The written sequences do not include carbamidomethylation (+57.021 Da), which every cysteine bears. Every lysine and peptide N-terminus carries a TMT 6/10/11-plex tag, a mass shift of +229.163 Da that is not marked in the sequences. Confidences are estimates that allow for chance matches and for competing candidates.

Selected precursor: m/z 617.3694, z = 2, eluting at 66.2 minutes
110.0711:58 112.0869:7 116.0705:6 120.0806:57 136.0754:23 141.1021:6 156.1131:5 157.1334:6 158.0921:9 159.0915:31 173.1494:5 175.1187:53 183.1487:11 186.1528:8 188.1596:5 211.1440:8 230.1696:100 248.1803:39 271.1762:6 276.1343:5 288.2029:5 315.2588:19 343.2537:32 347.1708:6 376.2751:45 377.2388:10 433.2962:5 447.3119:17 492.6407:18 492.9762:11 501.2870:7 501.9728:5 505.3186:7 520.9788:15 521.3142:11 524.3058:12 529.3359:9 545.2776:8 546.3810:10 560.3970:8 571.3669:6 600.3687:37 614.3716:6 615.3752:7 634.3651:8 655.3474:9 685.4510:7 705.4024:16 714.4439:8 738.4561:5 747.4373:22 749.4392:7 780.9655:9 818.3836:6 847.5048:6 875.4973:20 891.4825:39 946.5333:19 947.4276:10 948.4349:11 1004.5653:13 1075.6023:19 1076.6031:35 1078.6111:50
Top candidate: LWAFQALR (prob. 99%)
Theoretical neutral mass: 1232.7233 Da | Explained intensity: 46% | From protein: GDH/6PGL endoplasmic bifunctional protein (H6pd, Q8CFX1) | Taxon: Mus musculus | Neutral mass: 1232.724 Da | Residues the ladder does not order: none
What each peak is: 112.0869 imm. R-NH3, 120.0806 imm. F, 158.0921 y1-NH3, 159.0915 imm. W, 175.1187 y1, 230.1696 tag ion, 271.1762 y2-NH3, 288.2029 y2, 315.2588 a1, 343.2537 b1, 347.1708 int. AFQ, 529.3359 b2, 600.3687 b3, 634.3651 y5, 705.4024 y6, 747.4373 b4, 847.5048 a5, 875.4973 b5, 891.4825 y7, 946.5333 b6

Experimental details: The sample is from Mus musculus. Sample conditions: strain: C57BL/6N; sex: male and female mixed in TMT set. The digestion used trypsin. Which instrument and fragmentation? Orbitrap Exploris 240 and HCD.